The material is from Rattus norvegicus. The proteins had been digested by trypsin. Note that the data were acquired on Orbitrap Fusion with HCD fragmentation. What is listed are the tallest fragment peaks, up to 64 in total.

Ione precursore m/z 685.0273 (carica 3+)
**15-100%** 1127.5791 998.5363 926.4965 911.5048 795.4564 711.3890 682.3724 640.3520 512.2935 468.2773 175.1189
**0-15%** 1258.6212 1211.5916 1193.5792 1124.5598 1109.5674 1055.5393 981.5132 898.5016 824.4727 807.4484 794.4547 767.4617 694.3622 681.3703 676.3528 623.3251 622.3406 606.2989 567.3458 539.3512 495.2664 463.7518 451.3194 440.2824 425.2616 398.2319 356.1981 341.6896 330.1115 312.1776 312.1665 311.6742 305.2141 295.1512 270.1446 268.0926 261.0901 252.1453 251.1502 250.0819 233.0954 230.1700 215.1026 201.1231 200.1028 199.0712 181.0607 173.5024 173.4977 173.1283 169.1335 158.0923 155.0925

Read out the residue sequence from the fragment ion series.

Precursor record: m/z 685.0273 | charge 3+ | neutral mass 2052.060 Da.

y-ion series, C-terminus onward, starting at 19.018 (water plus a proton):
y1 175.1189: +156.1011 = R
y2 312.1776: +137.0587 = H
y3 425.2616: +113.0840 = L/I
y4 512.2935: +87.0319 = S
y5 640.3520: +128.0585 = Q
y6 711.3890: +71.0370 = A
y7 824.4727: +113.0837 = L/I
y8 911.5048: +87.0321 = S
y9 998.5363: +87.0315 = S
y10 1127.5791: +129.0428 = E
y11 1258.6212: +131.0421 = M
The gap from the last y ion to the whole peptide (MH+) is 794.45, which corresponds to residues not identified by this step

b series, read from the N-terminus, starting from a proton (1.007):
b1 468.2773: +467.2700 = Y with the terminal +304.21
b2 567.3458: +99.0685 = V
b3 682.3724: +115.0266 = D
b4 795.4564: +113.0840 = L/I
b5 926.4965: +131.0401 = M
b6 1055.5393: +129.0428 = E

Assigned peptide [+304.2071]-YVDLMESSIAQSIHR, theoretical mass 2052.063 Da. The masses do not tell L from I, so that choice is not read from the ladders.

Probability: 0.99
What each peak is:
| m/z | ion |
|---|---|
| 158.09 | y1-NH3 |
| 173.13 | int SI-CO |
| 175.12 | y1 |
| 200.10 | int AQ |
| 201.12 | int SI |
| 215.10 | int VD |
| 233.10 | int ME-CO |
| 251.15 | int IH |
| 261.09 | int ME |
| 295.15 | y2-NH3 |
| 305.21 | intact tag |
| 311.67 | y5-H2O^2+ |
| 312.17 | y5-NH3^2+ |
| 312.18 | y2 |
| 356.20 | y6^2+ |
| 425.26 | y3 |
| 440.28 | a1 |
| 468.28 | b1 |
| 495.27 | y4-NH3 |
| 512.29 | y4 |
| 539.35 | a2 |
| 567.35 | b2 |
| 622.34 | y5-H2O |
| 623.33 | y5-NH3 |
| 640.35 | y5 |
| 682.37 | b3 |
| 694.36 | y6-NH3 |
| 711.39 | y6 |
| 767.46 | a4 |
| 795.46 | b4 |
| 807.45 | y7-NH3 |
| 824.47 | y7 |
| 898.50 | a5 |
| 911.50 | y8 |
| 926.50 | b5 |
| 981.51 | y9-NH3 |
| 998.54 | y9 |
| 1055.54 | b6 |
| 1109.57 | y10-H2O |
| 1124.56 | b7-H2O |
| 1127.58 | y10 |
| 1211.59 | b8-H2O |
| 1258.62 | y11 |